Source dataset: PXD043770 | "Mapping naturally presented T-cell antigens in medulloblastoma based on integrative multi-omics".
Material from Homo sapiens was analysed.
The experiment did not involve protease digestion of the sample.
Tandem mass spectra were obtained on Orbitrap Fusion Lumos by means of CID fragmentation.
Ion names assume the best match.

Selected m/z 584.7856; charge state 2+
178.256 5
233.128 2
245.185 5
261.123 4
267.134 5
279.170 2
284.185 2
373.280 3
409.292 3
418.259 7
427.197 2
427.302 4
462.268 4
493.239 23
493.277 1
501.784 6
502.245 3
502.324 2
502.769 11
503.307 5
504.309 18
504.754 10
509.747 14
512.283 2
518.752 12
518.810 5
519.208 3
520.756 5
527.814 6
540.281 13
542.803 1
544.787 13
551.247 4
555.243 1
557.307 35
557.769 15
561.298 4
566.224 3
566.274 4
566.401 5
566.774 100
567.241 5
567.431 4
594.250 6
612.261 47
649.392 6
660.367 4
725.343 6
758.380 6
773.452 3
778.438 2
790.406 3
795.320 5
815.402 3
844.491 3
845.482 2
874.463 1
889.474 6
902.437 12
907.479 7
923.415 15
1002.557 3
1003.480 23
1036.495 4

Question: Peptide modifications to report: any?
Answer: No modification to report.

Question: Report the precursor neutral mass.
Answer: The m/z less the proton mass (1.00728), all multiplied by 2, is 1167.557 Da.

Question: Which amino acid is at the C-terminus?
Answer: It is phenylalanine (F).

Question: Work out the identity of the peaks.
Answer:
| m/z | ion |
|---|---|
| 267.13 | y2 |
| 427.20 | b4-NH3 |
| 540.28 | b5-NH3 |
| 555.24 | y6 |
| 557.31 | b5 |
| 594.25 | y7-H2O |
| 612.26 | y7 |
| 725.34 | y8 |
| 758.38 | b8 |
| 815.40 | b9 |
| 902.44 | b10 |
| 1003.48 | b11 |

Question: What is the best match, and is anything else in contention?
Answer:
1. QPFAIGGSGSTF [0.99]
Probably co-isolated: YPEEFEKLL [z=2] - y2 245.19, b2 261.12, y3 373.28, y4 502.32, b4 519.21, y5 649.39, y6 778.44, b6 795.32, y7 907.48, b7 923.42, b8 1036.50